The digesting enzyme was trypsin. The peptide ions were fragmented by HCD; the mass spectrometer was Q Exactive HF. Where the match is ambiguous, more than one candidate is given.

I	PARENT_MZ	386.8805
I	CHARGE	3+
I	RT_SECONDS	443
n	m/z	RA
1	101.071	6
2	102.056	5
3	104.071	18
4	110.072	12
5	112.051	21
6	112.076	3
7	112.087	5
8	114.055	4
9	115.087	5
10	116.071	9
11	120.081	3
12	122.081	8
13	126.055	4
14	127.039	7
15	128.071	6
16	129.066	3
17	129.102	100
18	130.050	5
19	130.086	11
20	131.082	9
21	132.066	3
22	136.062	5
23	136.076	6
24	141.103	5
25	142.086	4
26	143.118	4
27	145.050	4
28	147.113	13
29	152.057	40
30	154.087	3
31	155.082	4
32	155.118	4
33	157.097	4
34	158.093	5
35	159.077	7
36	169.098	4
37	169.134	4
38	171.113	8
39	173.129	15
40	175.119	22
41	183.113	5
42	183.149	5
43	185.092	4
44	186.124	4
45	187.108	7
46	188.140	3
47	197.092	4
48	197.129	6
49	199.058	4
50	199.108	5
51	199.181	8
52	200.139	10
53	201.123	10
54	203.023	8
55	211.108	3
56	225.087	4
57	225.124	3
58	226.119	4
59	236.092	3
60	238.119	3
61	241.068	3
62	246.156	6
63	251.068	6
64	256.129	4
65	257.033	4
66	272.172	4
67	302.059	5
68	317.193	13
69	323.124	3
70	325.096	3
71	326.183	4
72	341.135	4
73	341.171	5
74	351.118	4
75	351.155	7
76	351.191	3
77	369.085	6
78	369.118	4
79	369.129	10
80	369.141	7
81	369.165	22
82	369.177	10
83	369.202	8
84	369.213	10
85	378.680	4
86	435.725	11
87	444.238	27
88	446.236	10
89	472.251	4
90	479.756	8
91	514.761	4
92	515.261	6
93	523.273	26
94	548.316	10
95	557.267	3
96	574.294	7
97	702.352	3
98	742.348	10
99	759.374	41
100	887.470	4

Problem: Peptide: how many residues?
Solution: Residues: 11.

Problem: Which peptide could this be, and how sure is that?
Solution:
* LSAKGQQEAAR, 99%

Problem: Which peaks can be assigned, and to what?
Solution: imm Q 101.071; imm E 102.056; imm R-NH3 112.087; y1-NH3 158.093; a2 173.129; y1 175.119; b2-H2O 183.113; b2 201.123; y2 246.156; y3 317.193; y8-NH3 2+ 435.725; y8 2+ 444.238; y4 446.236; y9 2+ 479.756; y10-NH3 2+ 514.761; y10 2+ 523.273; y5-NH3 557.267; y5 574.294; y6 702.352; y7-NH3 742.348; y7 759.374; y8 887.470